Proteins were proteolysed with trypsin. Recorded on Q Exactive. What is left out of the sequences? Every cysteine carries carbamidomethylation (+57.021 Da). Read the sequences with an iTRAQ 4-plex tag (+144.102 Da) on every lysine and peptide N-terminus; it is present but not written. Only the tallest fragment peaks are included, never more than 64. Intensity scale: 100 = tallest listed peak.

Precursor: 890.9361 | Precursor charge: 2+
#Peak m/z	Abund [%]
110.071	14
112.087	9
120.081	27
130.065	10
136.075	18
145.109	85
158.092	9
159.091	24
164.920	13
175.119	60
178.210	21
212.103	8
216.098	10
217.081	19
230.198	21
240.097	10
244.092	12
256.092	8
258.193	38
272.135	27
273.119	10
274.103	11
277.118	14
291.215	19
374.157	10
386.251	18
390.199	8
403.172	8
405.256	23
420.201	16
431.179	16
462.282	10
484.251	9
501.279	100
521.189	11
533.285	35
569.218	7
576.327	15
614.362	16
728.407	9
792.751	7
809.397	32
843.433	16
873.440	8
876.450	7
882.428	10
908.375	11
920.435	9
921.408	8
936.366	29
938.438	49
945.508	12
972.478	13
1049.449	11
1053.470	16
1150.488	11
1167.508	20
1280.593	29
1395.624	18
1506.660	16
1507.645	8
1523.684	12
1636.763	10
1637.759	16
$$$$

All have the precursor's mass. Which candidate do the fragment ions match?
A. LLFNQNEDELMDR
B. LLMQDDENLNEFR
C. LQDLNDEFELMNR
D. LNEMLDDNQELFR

Select C (LQDLNDEFELMNR).

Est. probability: 0.99
Fragment annotation: y1 (175.119), y3 (420.201), y4 (533.285), y6 (809.397), y7 (938.438), y8 (1053.470), y9 (1167.508), y10 (1280.593), y11 (1395.624), y12 (1523.684), b1 (258.193), b2 (386.251), b3 (501.279), b4 (614.362), b5 (728.407), b6 (843.433), b7 (972.478), y1-NH3 (158.092), y2-NH3 (272.135), y3-NH3 (403.172), y7-H2O (920.435), y7-NH3 (921.408), y9-NH3 (1150.488), y12-NH3 (1506.660), b3-NH3 (484.251), a1 (230.198), precursor-NH3++ (882.428), int(QD-CO) (216.098), int(QD) (244.092), int(EF) (277.118), int(FEL) (390.199), int(DEFE) (521.189), imm(R-NH3) (112.087), imm(F) (120.081), intact tag (145.109)